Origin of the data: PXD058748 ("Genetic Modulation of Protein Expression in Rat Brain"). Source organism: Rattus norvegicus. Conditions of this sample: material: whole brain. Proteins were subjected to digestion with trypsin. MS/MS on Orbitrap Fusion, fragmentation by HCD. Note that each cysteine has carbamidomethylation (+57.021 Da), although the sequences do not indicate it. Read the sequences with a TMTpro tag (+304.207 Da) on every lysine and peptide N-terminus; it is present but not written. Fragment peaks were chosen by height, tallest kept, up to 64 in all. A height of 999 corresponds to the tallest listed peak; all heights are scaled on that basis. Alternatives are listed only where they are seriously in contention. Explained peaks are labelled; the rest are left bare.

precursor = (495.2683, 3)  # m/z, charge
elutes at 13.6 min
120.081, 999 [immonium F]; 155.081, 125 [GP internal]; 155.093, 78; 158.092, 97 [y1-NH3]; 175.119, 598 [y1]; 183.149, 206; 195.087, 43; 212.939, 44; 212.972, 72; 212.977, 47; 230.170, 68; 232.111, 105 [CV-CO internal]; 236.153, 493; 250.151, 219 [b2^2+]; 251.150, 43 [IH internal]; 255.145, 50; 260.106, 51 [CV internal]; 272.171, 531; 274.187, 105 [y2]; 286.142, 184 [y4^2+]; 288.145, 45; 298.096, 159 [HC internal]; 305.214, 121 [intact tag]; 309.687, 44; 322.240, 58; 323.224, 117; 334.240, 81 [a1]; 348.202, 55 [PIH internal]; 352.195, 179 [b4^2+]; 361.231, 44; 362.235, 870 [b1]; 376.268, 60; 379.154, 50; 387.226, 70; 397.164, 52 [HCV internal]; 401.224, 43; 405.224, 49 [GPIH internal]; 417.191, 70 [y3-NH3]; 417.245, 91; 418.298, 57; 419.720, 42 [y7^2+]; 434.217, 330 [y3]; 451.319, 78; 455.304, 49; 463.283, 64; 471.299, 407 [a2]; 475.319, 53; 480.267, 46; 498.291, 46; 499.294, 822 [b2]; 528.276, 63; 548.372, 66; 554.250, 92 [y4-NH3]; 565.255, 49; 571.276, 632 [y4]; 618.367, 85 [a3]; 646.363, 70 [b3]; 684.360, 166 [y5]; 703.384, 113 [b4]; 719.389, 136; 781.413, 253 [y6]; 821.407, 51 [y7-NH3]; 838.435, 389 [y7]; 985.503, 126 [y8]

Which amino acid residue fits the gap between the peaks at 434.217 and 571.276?
The peaks are 137.059 apart, matching histidine (H) with residue mass 137.059.

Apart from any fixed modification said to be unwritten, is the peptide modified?
No modification to report.

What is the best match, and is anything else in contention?
GHFGPIHCVR, firm, 99%